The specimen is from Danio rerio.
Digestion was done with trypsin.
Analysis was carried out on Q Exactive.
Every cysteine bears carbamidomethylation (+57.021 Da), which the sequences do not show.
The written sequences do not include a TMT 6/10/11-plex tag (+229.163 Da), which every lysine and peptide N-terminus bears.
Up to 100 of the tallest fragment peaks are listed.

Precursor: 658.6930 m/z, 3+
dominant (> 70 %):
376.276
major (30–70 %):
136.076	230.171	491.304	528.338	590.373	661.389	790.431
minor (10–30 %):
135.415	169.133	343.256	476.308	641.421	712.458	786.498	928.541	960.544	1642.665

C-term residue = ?
Lysine, i.e. K.

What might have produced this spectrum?
VFGQEVAYVNFDK
Certainty: confident, 99%
Also possible: none

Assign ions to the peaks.
376.276 = y1, 230.171 = intact tag, 136.076 = imm Y, 790.431 = b5, 491.304 = y2, 661.389 = b4, 960.544 = b7, 476.308 = b2

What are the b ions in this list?
b2, b4, b5 and b7.

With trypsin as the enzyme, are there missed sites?
None were missed.

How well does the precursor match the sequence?
Calc. m/z 658.6961, error -4.7 ppm.

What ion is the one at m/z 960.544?
Ion b7 is the peak at m/z 960.544: the first 7 residues (VFGQEVA), charge 1+.